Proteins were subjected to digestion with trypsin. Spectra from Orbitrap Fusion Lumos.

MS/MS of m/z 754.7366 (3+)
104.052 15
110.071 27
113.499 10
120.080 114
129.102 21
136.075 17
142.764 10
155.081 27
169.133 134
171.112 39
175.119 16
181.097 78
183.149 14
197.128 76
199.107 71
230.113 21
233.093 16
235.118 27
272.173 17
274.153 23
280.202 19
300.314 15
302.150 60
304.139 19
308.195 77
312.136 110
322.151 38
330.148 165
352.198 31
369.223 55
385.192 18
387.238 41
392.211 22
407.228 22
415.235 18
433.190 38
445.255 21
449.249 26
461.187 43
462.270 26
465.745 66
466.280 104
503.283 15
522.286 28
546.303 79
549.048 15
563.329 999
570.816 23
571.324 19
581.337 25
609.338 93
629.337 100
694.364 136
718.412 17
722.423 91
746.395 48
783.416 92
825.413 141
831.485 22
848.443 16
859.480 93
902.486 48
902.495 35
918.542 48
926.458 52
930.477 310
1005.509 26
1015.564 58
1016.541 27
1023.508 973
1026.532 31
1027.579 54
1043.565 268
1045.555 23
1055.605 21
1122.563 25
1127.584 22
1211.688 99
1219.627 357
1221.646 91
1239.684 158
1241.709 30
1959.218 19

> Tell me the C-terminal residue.
R (arginine).

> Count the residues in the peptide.
21 amino acid residues.

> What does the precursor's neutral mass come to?
2261.188 Da, from (m/z − 1.00728) × 3.

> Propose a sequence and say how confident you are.
SPHPPLPGFIPVPTMMPPPPR
Estimated probability: 0.99

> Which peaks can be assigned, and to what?
104.052	immonium M
110.071	immonium H
120.080	immonium F
155.081	int PG
169.133	int PV-CO
171.112	int PT-CO
175.119	y1
181.097	int PT-H2O
197.128	int PV
199.107	int PT
233.093	int TM
235.118	int PH
272.173	y2
302.150	int PGF
304.139	b3-H2O
308.195	int PPL
312.136	int PTM-H2O
322.151	b3
330.148	int PTM
352.198	y3-NH3
369.223	y3
392.211	b8++
415.235	int LPGF
445.255	int HPPL
449.249	y4-NH3
461.187	int PTMM
462.270	int PPLPG
465.745	b9++
466.280	y4
522.286	b10++
546.303	y5-NH3
563.329	y5
570.816	b11++
609.338	int PPLPGF
629.337	b6
694.364	y6
783.416	b8
825.413	y7
902.486	a9
926.458	y8
930.477	b9
1005.509	y9-H2O
1015.564	a10
1023.508	y9
1043.565	b10
1211.688	a12
1219.627	y11
1239.684	b12

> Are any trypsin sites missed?
Missed cleavages: none.

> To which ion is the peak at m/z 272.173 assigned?
The peak at m/z 272.173 comes from y2, that is, the last 2 residues (PR), charge 1+.

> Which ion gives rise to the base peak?
m/z 563.329 = y5; the last 5 residues (PPPPR), charge 1+.

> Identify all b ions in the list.
b3, b6, b8, b9, b10, b11 and b12.